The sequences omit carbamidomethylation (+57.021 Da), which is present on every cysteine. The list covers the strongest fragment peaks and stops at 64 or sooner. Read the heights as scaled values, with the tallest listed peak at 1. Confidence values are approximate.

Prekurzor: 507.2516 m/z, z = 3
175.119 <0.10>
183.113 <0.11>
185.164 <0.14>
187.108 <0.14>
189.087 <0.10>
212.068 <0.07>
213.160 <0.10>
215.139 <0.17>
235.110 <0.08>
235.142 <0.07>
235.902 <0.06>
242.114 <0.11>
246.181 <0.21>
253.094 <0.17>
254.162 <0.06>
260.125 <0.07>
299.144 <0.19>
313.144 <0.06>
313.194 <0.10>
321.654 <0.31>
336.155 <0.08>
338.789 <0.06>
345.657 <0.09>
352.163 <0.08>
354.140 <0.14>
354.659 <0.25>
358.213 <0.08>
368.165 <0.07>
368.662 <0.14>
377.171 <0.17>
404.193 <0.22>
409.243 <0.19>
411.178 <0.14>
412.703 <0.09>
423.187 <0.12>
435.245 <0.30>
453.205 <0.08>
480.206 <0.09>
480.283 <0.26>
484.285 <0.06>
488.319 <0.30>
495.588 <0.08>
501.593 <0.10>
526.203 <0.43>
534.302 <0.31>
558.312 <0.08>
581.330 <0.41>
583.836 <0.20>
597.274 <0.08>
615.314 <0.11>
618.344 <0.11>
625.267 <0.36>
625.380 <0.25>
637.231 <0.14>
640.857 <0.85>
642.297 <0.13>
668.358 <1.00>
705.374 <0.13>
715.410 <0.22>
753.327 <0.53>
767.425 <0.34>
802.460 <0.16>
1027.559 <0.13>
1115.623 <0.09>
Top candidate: SWHDVQVSTAYVK [90%]
PTMs: none
Precursor error: -9.0 ppm
Backbone bonds with an ion: 9 of 12
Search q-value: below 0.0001
Observed mass: 1518.733 Da
Peaks accounted for: 246.181 -> y2 +VK; 409.243 -> y3 +Y; 480.283 -> y4 +A; 581.330 -> y5 +T; 668.358 -> y6 +S; 767.425 -> y7 +V; 411.178 -> b3 +SWH; 526.203 -> b4 +D; 625.267 -> b5 +V; 313.144 -> b5++; 753.327 -> b6 +Q; 377.171 -> b6++; 615.314 -> y11-NH3++; 368.165 -> b6-H2O++; 368.662 -> b6-NH3++; 597.274 -> a5; 242.114 -> STA-H2O internal; 260.125 -> STA internal; 336.155 -> TAY internal; 352.163 -> HDV internal; 423.187 -> STAY internal

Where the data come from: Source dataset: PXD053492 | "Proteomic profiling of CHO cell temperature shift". Species of origin: Cricetulus griseus. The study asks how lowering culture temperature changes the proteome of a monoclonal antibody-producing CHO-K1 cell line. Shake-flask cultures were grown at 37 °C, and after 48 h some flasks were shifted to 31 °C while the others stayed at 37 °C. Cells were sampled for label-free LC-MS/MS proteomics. Sample details: strain: CHO-K1 (monoclonal antibody producing); material: cells; medium: SFM-II; treatment: 37 °C (no shift). The peptides come from proteins digested with trypsin. Which instrument and fragmentation? Orbitrap Eclipse and HCD.